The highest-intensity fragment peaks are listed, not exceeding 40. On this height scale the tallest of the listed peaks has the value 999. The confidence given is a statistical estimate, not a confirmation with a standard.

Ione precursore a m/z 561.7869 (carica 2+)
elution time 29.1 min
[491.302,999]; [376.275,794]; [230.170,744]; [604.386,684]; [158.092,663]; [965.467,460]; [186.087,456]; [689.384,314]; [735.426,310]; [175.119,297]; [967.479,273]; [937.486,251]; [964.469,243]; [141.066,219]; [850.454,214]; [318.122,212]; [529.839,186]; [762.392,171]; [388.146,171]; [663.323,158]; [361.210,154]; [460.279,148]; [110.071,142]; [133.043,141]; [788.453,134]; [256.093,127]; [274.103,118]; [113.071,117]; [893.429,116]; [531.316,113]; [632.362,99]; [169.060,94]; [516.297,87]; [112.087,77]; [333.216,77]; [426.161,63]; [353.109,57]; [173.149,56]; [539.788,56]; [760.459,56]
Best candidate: NASDMIDK[TMT6plex]
Est. probability: 99%
Also possible: none found
PTMs: a TMT 6/10/11-plex tag on K8
Molecular formula: C43[13C]4H80N11[15N]O17S
Calculated mass: 1121.5590 Da
Mass error: +0.3 ppm
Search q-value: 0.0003
Taxon: Mus musculus
Neutral mass: 1121.559 Da
Identified fragments:
| m/z | ion |
|---|---|
| 158.092 | a2+ |
| 169.060 | b2-NH3+ |
| 186.087 | b2+ |
| 230.170 | whole tag |
| 256.093 | b3-NH3+ |
| 274.103 | internal ASD |
| 376.275 | y1+ |
| 388.146 | b4+ |
| 491.302 | y2+ |
| 604.386 | y3+ |
| 735.426 | y4+ |
| 850.454 | y5+ |
| 937.486 | y6+ |

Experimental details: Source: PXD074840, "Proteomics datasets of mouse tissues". Sample source (organism): Mus musculus. Conditions of this sample: strain: C57BL/6N; sex: male and female mixed in TMT set. The sample was digested using trypsin. The fragmentation method was HCD, and the measurements were made on Orbitrap Exploris 240.